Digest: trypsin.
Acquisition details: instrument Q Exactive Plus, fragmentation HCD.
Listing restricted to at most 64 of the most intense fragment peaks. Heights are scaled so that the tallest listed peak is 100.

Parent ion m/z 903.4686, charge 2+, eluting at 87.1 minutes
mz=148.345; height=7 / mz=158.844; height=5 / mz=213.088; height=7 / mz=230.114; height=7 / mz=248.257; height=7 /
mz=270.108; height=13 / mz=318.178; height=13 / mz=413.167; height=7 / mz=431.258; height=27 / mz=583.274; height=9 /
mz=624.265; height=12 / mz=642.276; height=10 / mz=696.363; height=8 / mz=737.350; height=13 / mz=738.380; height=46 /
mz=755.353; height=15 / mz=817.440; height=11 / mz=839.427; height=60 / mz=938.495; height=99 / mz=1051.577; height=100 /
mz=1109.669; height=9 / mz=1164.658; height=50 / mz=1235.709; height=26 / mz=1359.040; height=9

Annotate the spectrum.
y3 at 318.178; y4 at 431.258; y7 at 738.380; y8 at 839.427; y9 at 938.495; y10 at 1051.577; y11 at 1164.658; y12 at 1235.709; y16++ at 817.440; b3 at 230.114; b7 at 642.276; b8 at 755.353; b7-H2O at 624.265; b8-H2O at 737.350; int(PD) at 213.088; int(GPD) at 270.108; int(PDEA) at 413.167

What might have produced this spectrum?
- TAGPDEALIVTGSYLGNK, 99%